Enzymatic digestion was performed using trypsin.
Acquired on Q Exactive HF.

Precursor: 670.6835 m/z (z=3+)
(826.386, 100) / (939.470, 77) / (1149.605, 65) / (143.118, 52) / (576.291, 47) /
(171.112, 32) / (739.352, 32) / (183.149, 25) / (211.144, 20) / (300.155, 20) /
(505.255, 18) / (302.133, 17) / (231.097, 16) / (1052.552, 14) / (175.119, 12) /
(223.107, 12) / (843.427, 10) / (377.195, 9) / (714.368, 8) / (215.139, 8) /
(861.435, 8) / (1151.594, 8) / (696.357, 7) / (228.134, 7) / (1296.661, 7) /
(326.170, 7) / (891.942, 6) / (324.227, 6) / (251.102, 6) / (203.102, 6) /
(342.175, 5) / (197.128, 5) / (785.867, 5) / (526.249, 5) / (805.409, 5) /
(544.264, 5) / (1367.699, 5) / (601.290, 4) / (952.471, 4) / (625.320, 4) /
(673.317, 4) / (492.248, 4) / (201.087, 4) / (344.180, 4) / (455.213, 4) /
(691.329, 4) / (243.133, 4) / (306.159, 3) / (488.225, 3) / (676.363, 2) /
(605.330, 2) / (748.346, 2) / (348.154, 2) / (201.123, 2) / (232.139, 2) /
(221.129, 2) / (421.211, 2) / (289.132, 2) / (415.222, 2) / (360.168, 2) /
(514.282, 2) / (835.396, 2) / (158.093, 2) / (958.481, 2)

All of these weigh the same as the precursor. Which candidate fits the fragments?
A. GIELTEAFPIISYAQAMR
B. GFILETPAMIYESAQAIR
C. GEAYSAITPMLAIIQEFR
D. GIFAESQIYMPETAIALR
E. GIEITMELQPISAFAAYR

Result: A, GIELTEAFPIISYAQAMR.

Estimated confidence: very high
Fragment ions: 175.119 [y1], 306.159 [y2], 377.195 [y3], 505.255 [y4], 576.291 [y5], 739.352 [y6], 826.386 [y7], 939.470 [y8], 1052.552 [y9], 1149.605 [y10], 171.112 [b2], 300.155 [b3], 514.282 [b5], 714.368 [b7], 861.435 [b8], 958.481 [b9], 158.093 [y1-NH3], 289.132 [y2-NH3], 360.168 [y3-NH3], 488.225 [y4-NH3], 625.320 [b6-H2O], 696.357 [b7-H2O], 843.427 [b8-H2O], 143.118 [a2], 183.149 [PI-CO internal], 197.128 [LT-H2O internal], 201.087 [EA internal], 201.123 [IS internal], 203.102 [TE-CO internal], 211.144 [PI internal], 215.139 [LT internal], 223.107 [SY-CO internal], 231.097 [TE internal], 243.133 [IE internal], 251.102 [SY internal], 302.133 [TEA internal], 324.227 [PII internal], 326.170 [ELT-H2O internal], 344.180 [ELT internal], 348.154 [EAF internal]